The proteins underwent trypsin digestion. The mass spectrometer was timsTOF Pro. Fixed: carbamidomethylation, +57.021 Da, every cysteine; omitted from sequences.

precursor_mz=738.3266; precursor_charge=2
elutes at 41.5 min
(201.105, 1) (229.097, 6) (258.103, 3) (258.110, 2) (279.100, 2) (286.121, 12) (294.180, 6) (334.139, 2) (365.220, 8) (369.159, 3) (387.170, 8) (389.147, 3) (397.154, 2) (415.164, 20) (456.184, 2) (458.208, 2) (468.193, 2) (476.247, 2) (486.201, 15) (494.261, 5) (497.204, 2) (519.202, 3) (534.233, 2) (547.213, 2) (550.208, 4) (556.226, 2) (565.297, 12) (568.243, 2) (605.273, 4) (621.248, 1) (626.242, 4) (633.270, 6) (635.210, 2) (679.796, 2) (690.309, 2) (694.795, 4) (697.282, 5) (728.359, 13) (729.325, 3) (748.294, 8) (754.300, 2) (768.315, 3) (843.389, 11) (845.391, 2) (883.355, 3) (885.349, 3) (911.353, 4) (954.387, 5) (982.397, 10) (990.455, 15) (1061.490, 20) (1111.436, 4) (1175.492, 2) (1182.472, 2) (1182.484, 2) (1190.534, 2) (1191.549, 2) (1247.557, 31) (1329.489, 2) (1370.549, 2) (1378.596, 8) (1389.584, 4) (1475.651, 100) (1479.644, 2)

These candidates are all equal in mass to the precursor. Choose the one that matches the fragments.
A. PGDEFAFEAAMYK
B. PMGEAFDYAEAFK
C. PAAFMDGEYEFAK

Option B: PMGEAFDYAEAFK.

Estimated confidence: 99%
Labelled peaks: a(2) (201.105), b(2) (229.097), GEA internal (258.110), DY internal (279.100), b(3) (286.121), y(2) (294.180), AFD internal (334.139), y(3) (365.220), a(4) (387.170), MGEA internal (389.147), b(4)-H2O (397.154), b(4) (415.164), a(5) (458.208), b(5)-H2O (468.193), y(4)-H2O (476.247), b(5) (486.201), y(4) (494.261), AFDY internal (497.204), y(5) (565.297), a(6) (605.273), b(6) (633.270), y(6) (728.359), precursor-H2O^2 (729.325), b(7) (748.294), y(7) (843.389), b(8) (911.353), b(9) (982.397), y(8) (990.455), y(9) (1061.490), b(10) (1111.436), b(11) (1182.472), y(10) (1190.534), y(11) (1247.557), y(12) (1378.596), precursor (1475.651)